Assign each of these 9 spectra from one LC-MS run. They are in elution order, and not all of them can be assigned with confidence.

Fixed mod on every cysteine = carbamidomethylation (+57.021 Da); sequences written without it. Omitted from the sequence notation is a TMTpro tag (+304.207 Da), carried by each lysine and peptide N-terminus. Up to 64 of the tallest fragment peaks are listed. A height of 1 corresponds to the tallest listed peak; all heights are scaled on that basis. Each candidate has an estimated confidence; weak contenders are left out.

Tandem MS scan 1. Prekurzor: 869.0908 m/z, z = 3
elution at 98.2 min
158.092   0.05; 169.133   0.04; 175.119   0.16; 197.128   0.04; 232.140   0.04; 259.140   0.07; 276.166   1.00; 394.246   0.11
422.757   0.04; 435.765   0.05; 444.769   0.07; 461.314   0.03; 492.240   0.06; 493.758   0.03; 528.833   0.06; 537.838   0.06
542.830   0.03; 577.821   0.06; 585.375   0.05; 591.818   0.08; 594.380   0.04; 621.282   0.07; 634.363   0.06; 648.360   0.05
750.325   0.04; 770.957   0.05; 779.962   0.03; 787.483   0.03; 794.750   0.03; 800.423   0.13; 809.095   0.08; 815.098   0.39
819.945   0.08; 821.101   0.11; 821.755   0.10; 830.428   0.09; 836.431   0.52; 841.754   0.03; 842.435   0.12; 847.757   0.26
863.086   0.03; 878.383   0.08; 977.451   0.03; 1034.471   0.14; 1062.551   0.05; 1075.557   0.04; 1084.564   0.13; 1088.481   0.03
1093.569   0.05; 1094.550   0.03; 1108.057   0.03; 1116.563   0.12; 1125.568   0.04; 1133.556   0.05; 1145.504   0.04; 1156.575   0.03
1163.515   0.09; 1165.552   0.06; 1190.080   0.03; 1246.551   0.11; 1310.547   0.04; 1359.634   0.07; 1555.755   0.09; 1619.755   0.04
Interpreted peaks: 175.119 = y1 +R, 276.166 = y2 +T, 492.240 = y4 +TD, 621.282 = y5 +E, 750.325 = y6 +E, 878.383 = y7 +Q, 977.451 = y8 +V, 1034.471 = y9 +G, 1163.515 = y10 +E, 1310.547 = y11 +M(ox), 1619.755 = y14 +PVI, 461.314 = b1 +R, 493.758 = b5^2, 591.818 = b7^2 +PV, 648.360 = b8^2 +I, 1165.552 = b17^2, 158.092 = y1-17, 259.140 = y2-17, 1145.504 = y10-18, 1246.551 = y11-64, 1359.634 = y12-64, 1555.755 = y14-64, 787.483 = b4-98, 394.246 = b4-98^2, 444.769 = b5-98^2, 542.830 = b7-98^2, 1116.563 = b17-98^2, 836.431 = parent-98^3, 847.757 = parent-64^3, 863.086 = parent-18^3, 169.133 = PV-28 internal, 197.128 = PV internal
Possible peptides:
* RRTS(ph)TPVIM(ox)EGVQEETDTR, probability 65%
* RRT(ph)STPVIM(ox)EGVQEETDTR, probability 30%
* RRTST(ph)PVIM(ox)EGVQEETDTR, probability 5%
Protein's organism: Homo sapiens

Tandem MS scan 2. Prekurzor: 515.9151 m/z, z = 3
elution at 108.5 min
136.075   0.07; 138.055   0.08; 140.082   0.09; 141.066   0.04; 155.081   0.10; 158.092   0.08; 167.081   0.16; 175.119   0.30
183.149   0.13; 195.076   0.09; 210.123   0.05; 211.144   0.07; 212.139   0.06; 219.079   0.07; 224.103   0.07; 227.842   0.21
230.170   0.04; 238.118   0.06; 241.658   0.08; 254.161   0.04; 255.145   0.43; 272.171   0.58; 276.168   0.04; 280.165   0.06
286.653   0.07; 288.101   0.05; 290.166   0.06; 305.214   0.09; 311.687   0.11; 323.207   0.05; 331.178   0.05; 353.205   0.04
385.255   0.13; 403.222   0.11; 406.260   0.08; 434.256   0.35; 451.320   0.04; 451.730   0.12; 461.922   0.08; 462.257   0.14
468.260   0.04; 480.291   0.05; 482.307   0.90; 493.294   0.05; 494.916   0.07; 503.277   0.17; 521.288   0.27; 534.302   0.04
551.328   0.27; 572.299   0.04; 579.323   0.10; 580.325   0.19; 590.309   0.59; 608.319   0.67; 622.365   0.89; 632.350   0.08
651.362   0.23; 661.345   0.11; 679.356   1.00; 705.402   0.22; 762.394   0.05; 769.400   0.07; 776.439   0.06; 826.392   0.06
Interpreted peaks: 175.119 = y1 +R, 272.171 = y2 +P, 385.255 = y3 +L, 482.307 = y4 +P, 241.658 = y4^2, 434.256 = b1 +E, 521.288 = b2 +S, 608.319 = b3 +S, 679.356 = b4 +A, 826.392 = b5 +M(ox), 158.092 = y1-17, 254.161 = y2-18, 255.145 = y2-17, 551.328 = y5-98, 276.168 = y5-98^2, 622.365 = y6-98, 311.687 = y6-98^2, 769.400 = y7-98, 503.277 = b2-18, 590.309 = b3-18, 661.345 = b4-18, 762.394 = b5-64, 406.260 = a1, 493.294 = a2, 580.325 = a3, 651.362 = a4, 183.149 = PL-28 internal, 211.144 = PL internal, 219.079 = AM(ox) internal, 305.214 = tag ion
Possible peptides:
* ESSAM(ox)AS(ph)PLPR, probability 99%
Theoretical neutral mass: 1544.7231 Da
Protein's organism: Homo sapiens

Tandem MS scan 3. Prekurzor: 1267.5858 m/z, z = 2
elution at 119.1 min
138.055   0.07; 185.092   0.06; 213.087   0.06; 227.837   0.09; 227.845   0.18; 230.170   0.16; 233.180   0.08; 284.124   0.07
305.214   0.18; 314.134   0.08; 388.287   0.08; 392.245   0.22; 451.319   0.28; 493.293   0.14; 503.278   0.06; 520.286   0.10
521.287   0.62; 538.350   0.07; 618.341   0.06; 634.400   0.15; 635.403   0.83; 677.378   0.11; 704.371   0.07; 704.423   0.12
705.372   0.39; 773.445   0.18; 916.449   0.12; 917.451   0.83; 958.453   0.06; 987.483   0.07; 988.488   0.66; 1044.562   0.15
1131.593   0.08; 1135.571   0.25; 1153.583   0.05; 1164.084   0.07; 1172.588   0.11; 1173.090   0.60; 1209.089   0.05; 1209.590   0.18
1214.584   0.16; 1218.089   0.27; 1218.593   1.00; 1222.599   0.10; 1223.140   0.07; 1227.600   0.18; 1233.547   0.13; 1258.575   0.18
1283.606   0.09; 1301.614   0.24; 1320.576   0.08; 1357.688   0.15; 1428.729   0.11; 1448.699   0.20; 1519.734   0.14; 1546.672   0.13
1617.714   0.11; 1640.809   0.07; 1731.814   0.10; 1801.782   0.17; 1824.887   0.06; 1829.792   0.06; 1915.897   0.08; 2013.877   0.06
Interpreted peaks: 451.319 = y1 +K, 538.350 = y2 +S, 635.403 = y3 +P, 1233.547 = y8, 1320.576 = y9 +S, 1546.672 = y11 +PE, 1617.714 = y12 +A, 1829.792 = y14 +PD, 2013.877 = y16 +PS, 392.245 = b1 +S, 521.287 = b2 +E, 618.341 = b3 +P, 705.372 = b4 +S, 917.451 = b6 +PD, 988.488 = b7 +A, 1214.584 = b9 +PE, 1301.614 = b10 +S, 704.423 = y4-98, 1135.571 = y8-98, 1222.599 = y9-98, 1448.699 = y11-98, 1519.734 = y12-98, 1731.814 = y14-98, 1915.897 = y16-98, 958.453 = y16-98^2, 503.278 = b2-18, 1283.606 = b10-18, 1801.782 = b15-98, 493.293 = a2, 677.378 = a4, 1218.593 = parent-98^2, 1258.575 = parent-18^2, 185.092 = PS internal, 213.087 = PD internal, 284.124 = PDA internal, 314.134 = EPS internal, 305.214 = tag ion
Possible peptides:
* SEPSPDAPESPSSCS(ph)PSK, probability 98%
Theoretical neutral mass: 2533.1541 Da
Protein's organism: Homo sapiens

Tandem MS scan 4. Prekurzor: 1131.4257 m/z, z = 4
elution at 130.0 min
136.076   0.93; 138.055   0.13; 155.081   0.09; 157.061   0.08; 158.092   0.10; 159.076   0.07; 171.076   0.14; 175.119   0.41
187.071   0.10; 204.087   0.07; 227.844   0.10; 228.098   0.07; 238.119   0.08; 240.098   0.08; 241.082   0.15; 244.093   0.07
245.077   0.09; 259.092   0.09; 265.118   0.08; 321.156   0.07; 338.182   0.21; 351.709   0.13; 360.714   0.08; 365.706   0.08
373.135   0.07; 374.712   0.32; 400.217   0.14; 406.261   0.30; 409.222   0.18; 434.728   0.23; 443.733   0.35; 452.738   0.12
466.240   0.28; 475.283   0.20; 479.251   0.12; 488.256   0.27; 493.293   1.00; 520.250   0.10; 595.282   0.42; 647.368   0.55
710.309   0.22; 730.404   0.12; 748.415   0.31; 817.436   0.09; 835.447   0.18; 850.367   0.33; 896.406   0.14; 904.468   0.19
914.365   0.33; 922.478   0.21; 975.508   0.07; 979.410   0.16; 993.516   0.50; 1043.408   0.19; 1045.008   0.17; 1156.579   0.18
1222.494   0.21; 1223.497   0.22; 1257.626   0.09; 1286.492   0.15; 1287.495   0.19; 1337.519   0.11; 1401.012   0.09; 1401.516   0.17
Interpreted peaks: 175.119 = y1 +R, 338.182 = y2 +Y, 466.240 = y3 +Q, 595.282 = y4 +E, 710.309 = y5 +D, 914.365 = y7 +GM(ox), 1043.408 = y8 +E, 1286.492 = y11 +GGE, 1401.516 = y12 +D, 406.261 = b1 +T, 493.293 = b2 +S, 647.368 = b4 +PG, 748.415 = b5 +T, 835.447 = b6 +S, 922.478 = b7 +S, 993.516 = b8 +A, 1156.579 = b9 +Y, 1257.626 = b10 +T, 158.092 = y1-17, 321.156 = y2-17, 850.367 = y7-64, 979.410 = y8-64, 1222.494 = y11-64, 1337.519 = y12-64, 475.283 = b2-18, 730.404 = b5-18, 817.436 = b6-18, 904.468 = b7-18, 975.508 = b8-18, 155.081 = PG internal, 159.076 = GT internal, 187.071 = GE internal, 241.082 = EE-18 internal, 244.093 = NE internal, 245.077 = ED internal, 259.092 = EE internal, 265.118 = YT internal, 373.135 = NEE internal, 136.076 = immonium Y, 1223.497 = y11-64 iso1, 1287.495 = y11 iso1
Possible peptides:
* TSPGTSSAYTSDS(ph)PGS(ph)YHNEEDEEEDGGEEGM(ox)DEQYR, probability 40%
* TSPGTSSAYTS(ph)DS(ph)PGSYHNEEDEEEDGGEEGM(ox)DEQYR, probability 35%
* TSPGTSSAYTSDS(ph)PGSY(ph)HNEEDEEEDGGEEGM(ox)DEQYR, probability 10%
* TSPGTSSAYTS(ph)DSPGS(ph)YHNEEDEEEDGGEEGM(ox)DEQYR, probability 10%
Protein's organism: Homo sapiens

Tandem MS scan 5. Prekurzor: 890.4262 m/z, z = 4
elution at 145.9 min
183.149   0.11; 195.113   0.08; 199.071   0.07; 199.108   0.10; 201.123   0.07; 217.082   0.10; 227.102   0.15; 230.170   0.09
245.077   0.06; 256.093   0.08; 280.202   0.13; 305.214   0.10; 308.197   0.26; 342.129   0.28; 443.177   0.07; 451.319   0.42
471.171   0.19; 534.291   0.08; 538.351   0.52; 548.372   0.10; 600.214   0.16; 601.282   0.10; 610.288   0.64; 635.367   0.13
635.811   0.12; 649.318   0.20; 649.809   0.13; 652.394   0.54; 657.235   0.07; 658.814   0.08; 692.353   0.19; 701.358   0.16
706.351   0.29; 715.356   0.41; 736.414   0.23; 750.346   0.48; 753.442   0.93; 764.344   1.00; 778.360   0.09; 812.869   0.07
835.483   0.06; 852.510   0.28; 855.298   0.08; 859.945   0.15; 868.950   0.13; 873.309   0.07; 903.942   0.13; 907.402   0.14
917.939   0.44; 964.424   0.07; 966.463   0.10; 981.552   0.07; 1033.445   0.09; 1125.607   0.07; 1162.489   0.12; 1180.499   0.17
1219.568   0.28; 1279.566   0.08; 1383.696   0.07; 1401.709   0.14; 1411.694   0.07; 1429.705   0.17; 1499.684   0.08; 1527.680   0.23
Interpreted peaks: 451.319 = y1 +K, 538.351 = y2 +S, 652.394 = y3 +N, 753.442 = y4 +T, 852.510 = y5 +V, 981.552 = y6 +E, 1125.607 = y8 +GS, 1383.696 = y10 +EE, 692.353 = y10^2, 966.463 = b5, 1527.680 = b10, 764.344 = b10^2, 812.869 = b11^2 +P, 917.939 = b13^2 +PL, 635.367 = y3-17, 736.414 = y4-17, 835.483 = y5-17, 1219.568 = b8-98, 610.288 = b8-98^2, 658.814 = b9-98^2, 1429.705 = b10-98, 715.356 = b10-98^2, 868.950 = b13-98^2, 1499.684 = a10, 195.113 = PP internal, 199.071 = SE-18 internal, 199.108 = PE-28 internal, 201.123 = VT internal, 217.082 = SE internal, 227.102 = PE internal, 245.077 = ED internal, 308.197 = PLP internal, 342.129 = PED internal, 471.171 = PEDE internal, 534.291 = PPLPE internal, 600.214 = PEDEE internal, 649.318 = PPLPED internal, 657.235 = PEDEEG internal, 305.214 = tag ion
Possible peptides:
* ERECSPSS(ph)PLPPLPEDEEGSEVTNSK, probability 60%
* ERECSPS(ph)SPLPPLPEDEEGSEVTNSK, probability 25%
* ERECS(ph)PSSPLPPLPEDEEGSEVTNSK, probability 15%
Protein's organism: Homo sapiens

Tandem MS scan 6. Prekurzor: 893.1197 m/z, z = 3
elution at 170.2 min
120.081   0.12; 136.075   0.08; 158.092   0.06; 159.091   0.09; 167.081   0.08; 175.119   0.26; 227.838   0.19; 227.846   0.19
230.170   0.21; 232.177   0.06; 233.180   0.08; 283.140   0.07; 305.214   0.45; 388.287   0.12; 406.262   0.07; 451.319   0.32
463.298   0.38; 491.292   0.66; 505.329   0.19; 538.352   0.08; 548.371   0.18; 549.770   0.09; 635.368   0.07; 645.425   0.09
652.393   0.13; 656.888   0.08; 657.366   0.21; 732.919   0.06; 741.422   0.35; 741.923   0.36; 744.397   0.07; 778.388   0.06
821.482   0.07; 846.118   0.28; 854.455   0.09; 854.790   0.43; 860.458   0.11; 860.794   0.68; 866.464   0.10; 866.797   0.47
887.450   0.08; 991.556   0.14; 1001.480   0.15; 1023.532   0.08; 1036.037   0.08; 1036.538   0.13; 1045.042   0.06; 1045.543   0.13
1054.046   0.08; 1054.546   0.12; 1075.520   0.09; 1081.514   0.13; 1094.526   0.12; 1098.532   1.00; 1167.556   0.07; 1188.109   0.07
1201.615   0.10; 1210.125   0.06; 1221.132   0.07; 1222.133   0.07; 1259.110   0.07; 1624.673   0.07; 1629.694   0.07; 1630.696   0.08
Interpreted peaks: 175.119 = y1 +R, 657.366 = y6, 744.397 = y7 +S, 1001.480 = y9 +PC, 1098.532 = y10 +P, 549.770 = y10^2, 491.292 = b1 +W, 158.092 = y1-17, 1081.514 = y10-17, 1167.556 = y11-98, 1045.042 = y17-98^2, 741.422 = b8-98^2, 463.298 = a1, 860.458 = parent-98^3, 283.140 = PAN internal, 821.482 = PFSGK internal, 120.081 = immonium F, 159.091 = immonium W, 305.214 = tag ion, 741.923 = b8-98^2 iso1, 1045.543 = y17-98^2 iso1
Possible peptides:
* WPFSGKTS(ph)PPCSPANLSR, probability 75%
* WPFS(ph)GKTSPPCSPANLSR, probability 10%
* none of these, probability 15%
Protein's organism: Homo sapiens

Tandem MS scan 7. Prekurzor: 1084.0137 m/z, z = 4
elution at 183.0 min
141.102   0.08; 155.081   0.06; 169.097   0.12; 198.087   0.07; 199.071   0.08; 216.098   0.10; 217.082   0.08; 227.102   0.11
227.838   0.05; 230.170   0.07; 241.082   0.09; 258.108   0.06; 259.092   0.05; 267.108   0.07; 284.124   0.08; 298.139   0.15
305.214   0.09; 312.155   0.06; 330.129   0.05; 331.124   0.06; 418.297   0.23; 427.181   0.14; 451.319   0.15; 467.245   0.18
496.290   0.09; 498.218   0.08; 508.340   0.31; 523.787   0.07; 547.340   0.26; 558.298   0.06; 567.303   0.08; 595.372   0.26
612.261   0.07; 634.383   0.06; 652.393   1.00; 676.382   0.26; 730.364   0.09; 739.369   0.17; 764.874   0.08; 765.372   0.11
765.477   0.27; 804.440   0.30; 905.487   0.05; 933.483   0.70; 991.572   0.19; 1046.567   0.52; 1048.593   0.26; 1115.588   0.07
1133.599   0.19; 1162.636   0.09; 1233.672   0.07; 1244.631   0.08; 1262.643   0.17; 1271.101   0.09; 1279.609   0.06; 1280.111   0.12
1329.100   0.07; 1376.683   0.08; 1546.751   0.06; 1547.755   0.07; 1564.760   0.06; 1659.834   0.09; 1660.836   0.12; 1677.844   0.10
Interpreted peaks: 451.319 = y1 +K, 508.340 = y2 +G, 595.372 = y3 +S, 652.393 = y4 +G, 765.477 = y5 +L, 991.572 = y7 +PE, 496.290 = y7^2, 1048.593 = y8 +G, 1162.636 = y9 +N, 1233.672 = y10 +A, 418.297 = b1 +I, 547.340 = b2 +E, 676.382 = b3 +E, 804.440 = b4 +Q, 933.483 = b5 +E, 1046.567 = b6 +L, 1133.599 = b7 +S, 1262.643 = b8 +E, 1376.683 = b9 +N, 1564.760 = b11 +TS, 1677.844 = b12 +L, 634.383 = y4-18, 1279.609 = y23-98^2, 1115.588 = b7-18, 1244.631 = b8-18, 1546.751 = b11-18, 1659.834 = b12-18, 905.487 = a5, 141.102 = PA-28 internal, 155.081 = GP internal, 169.097 = PA internal, 198.087 = NT-18 internal, 199.071 = SE-18 internal, 216.098 = NT internal, 217.082 = SE internal, 227.102 = PE internal, 241.082 = EE-18 internal, 258.108 = EQ internal, 259.092 = EE internal, 284.124 = GPE internal, 298.139 = PAE internal, 330.129 = AEE internal, 331.124 = SEN internal, 427.181 = PAEE internal, 498.218 = PAEEA internal, 612.261 = PAEEAN internal, 305.214 = tag ion, 1280.111 = y23-98^2 iso1, 1547.755 = b11-18 iso1, 1660.836 = b12-18 iso1
Possible peptides:
* IEEQELSENTSLPAEEANGS(ph)LSEEEANGPELGSGK, probability 50%
* IEEQELSENTSLPAEEANGSLS(ph)EEEANGPELGSGK, probability 45%
Protein's organism: Homo sapiens

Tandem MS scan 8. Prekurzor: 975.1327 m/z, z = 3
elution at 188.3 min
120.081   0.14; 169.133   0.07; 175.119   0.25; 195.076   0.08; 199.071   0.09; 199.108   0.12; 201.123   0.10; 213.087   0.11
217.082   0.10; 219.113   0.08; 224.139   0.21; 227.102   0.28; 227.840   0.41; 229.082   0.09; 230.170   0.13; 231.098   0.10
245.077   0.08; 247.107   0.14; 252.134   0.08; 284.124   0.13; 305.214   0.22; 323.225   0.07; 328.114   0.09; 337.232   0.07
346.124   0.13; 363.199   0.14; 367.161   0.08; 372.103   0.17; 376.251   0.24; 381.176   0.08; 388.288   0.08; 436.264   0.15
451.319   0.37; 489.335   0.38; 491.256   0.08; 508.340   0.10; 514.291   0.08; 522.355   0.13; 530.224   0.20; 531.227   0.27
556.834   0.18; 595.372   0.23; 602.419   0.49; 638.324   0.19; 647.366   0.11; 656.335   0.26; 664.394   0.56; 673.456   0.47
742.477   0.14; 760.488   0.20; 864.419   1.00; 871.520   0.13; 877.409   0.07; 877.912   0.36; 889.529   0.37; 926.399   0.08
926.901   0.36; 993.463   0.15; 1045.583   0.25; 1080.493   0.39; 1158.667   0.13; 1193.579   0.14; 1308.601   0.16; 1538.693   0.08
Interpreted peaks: 175.119 = y1 +R, 363.199 = y3 +ST, 491.256 = y4 +Q, 638.324 = y5 +F, 864.419 = y7 +PE, 993.463 = y8 +E, 1080.493 = y9 +S, 1193.579 = y10 +L, 1308.601 = y11 +D, 1538.693 = y13 +TE, 376.251 = b1 +A, 489.335 = b2 +I, 602.419 = b3 +L, 673.456 = b4 +A, 760.488 = b5 +S, 889.529 = b6 +E, 742.477 = b5-18, 871.520 = b6-18, 1045.583 = b8-98, 1158.667 = b9-98, 199.071 = SE-18 internal, 199.108 = EP-28 internal, 201.123 = SI internal, 213.087 = ET-18 internal, 217.082 = SE internal, 227.102 = EP internal, 231.098 = ET internal, 245.077 = ED internal, 328.114 = TED-18 internal, 346.124 = TED internal, 120.081 = immonium F, 305.214 = tag ion
Possible peptides:
* AILASES(ph)SIETEDLSEPEFQSTR, probability 55%
* AILASESS(ph)IETEDLSEPEFQSTR, probability 45%
Protein's organism: Homo sapiens

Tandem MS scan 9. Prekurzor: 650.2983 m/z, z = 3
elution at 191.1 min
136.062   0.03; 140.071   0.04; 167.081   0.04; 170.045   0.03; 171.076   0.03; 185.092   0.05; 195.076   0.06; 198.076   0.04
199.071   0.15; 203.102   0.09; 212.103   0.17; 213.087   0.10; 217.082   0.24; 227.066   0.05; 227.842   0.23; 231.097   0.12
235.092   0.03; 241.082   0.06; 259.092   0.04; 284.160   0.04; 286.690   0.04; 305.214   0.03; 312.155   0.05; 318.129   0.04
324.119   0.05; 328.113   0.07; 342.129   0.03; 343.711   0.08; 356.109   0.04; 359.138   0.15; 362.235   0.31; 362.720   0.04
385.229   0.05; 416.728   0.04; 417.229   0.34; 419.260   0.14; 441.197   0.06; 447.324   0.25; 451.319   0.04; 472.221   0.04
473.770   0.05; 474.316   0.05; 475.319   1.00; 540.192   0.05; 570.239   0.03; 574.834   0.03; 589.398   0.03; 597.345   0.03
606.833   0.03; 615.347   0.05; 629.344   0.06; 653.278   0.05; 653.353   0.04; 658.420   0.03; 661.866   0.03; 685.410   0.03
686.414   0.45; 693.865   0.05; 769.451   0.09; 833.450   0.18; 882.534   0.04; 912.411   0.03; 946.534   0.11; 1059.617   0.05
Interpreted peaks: 235.092 = y2 +ES, 362.235 = b1 +G, 475.319 = b2 +I, 686.414 = b4 +PN, 833.450 = b5 +M(ox), 946.534 = b6 +L, 1059.617 = b7 +L, 217.082 = y2-18, 318.129 = y3-18, 769.451 = b5-64, 882.534 = b6-64, 447.324 = a2, 658.420 = a4, 203.102 = ET-28 internal, 212.103 = PN internal, 213.087 = ET-18 internal, 231.097 = ET internal, 241.082 = EE-18 internal, 259.092 = EE internal, 359.138 = PNM(ox) internal, 472.221 = IPNM(ox) internal, 305.214 = tag ion
Possible peptides:
* GIPNM(ox)LLS(ph)EEETES, probability 98%
Theoretical neutral mass: 1947.8709 Da
Protein's organism: Homo sapiens

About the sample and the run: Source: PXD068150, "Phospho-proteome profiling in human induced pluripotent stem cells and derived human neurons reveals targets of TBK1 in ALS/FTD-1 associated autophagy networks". Sample organism: Homo sapiens. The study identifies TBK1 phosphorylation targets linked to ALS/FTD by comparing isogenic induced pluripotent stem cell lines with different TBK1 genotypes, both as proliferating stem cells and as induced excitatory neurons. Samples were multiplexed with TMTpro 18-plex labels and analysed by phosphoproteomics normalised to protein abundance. Sample details: method: TMTpro 18-plex, Orbitrap HCD MS2. The proteins underwent trypsin digestion. Fragmentation was carried out by HCD.